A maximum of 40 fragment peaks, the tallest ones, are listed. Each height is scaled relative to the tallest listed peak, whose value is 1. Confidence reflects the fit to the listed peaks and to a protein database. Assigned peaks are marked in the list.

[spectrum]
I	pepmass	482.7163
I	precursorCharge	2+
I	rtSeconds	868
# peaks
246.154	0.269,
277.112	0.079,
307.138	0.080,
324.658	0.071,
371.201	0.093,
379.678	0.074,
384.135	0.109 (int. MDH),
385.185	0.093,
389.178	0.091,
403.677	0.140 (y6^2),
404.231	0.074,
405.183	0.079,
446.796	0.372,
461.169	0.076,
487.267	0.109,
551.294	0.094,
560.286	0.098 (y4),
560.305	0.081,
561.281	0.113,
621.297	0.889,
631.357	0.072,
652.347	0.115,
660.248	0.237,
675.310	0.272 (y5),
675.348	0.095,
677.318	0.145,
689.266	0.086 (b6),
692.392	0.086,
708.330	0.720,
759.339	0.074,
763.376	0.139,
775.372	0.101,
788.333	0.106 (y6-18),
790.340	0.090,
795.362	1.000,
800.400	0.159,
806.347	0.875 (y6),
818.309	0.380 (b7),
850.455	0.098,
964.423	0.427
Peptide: SAMDHFEK (90%)
Modifications: none
Formula: C41H61N11O14S
Intensity explained: 25%
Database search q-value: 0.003

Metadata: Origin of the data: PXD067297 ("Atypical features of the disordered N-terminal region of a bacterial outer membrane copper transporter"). The sample derives from Caulobacter vibrioides NA1000. Recorded for this sample: strain: NA1000; medium: PYE. Peptides were produced with trypsin as the protease. The peptides were measured on timsTOF Pro.